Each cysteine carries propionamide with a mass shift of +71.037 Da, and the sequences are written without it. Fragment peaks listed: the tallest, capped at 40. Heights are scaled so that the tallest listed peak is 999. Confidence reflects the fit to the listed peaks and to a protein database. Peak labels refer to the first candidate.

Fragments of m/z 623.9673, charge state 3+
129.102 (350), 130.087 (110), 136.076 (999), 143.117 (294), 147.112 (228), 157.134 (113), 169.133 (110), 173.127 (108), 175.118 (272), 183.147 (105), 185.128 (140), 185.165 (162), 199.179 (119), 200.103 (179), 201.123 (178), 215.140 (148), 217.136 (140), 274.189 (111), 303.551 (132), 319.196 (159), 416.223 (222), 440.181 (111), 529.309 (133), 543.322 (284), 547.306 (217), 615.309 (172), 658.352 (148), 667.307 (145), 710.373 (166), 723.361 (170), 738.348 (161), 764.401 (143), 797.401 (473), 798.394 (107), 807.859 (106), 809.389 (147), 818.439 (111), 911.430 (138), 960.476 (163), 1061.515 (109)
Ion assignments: 129.102 (y1-H2O); 130.087 (y1-NH3); 136.076 (imm(Y)); 147.112 (y1); 201.123 (y2-NH3); 319.196 (y3); 547.306 (y5); 667.307 (b5); 710.373 (y6); 738.348 (b6); 797.401 (y7); 809.389 (b7); 960.476 (y8); 1061.515 (y9)
Candidates, best first:
#1 KEFDFAATYSYLDTAK | firm, 99%
Chemical formula: C87H124N18O28
Share of listed intensity explained: 48%
Bond coverage: 9 of 15
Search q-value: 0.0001
Species: Bos taurus
Measured neutral mass: 1868.880 Da

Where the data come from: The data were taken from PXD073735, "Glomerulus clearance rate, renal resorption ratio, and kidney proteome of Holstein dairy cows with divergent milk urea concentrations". Source species: Bos taurus. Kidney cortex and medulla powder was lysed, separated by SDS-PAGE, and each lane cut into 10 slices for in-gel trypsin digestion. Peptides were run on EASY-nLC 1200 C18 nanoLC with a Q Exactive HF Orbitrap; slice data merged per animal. Sample conditions: strain: German Holstein; material: kidney cortex and medulla; medium: total mixed ration, 15% crude protein. Proteolysis: trypsin. Spectra were acquired on Q Exactive HF.